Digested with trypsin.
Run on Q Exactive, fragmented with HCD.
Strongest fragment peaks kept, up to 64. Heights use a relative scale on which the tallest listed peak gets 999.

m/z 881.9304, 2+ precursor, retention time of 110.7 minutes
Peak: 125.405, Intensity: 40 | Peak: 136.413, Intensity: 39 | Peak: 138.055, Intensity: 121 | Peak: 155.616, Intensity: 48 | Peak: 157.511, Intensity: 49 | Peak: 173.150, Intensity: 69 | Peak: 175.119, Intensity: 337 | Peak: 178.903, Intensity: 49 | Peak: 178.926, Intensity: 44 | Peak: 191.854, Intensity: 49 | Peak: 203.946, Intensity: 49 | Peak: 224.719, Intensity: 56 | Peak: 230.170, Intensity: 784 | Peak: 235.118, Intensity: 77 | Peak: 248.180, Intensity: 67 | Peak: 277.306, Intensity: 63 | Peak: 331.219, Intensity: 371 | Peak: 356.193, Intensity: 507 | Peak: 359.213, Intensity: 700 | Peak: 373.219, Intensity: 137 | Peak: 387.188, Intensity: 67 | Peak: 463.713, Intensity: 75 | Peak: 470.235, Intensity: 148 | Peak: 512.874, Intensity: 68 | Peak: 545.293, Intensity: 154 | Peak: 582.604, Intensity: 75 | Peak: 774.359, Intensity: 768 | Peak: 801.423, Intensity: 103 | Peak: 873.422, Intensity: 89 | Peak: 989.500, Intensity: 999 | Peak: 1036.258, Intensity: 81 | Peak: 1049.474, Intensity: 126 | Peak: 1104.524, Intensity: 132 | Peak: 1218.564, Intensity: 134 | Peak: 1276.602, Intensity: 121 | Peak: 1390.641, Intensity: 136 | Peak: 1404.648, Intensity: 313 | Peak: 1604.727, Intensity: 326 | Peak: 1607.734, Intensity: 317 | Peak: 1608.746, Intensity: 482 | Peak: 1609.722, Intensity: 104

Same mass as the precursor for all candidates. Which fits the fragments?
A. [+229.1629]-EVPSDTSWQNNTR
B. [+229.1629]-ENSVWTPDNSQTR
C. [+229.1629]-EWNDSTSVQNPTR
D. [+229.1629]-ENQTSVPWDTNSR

Final answer: C, [+229.1629]-EWNDSTSVQNPTR.

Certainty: almost certain, 99%
Ion assignments:
- 175.119: y(1)
- 230.170: intact tag
- 331.219: a(1)
- 356.193: y(3)-17
- 359.213: b(1)
- 373.219: y(3)
- 470.235: y(4)-17
- 545.293: b(2)
- 774.359: b(4)
- 801.423: y(7)
- 873.422: precursor-17(2+)
- 989.500: y(9)
- 1049.474: b(7)
- 1104.524: y(10)
- 1218.564: y(11)
- 1276.602: b(9)
- 1390.641: b(10)
- 1404.648: y(12)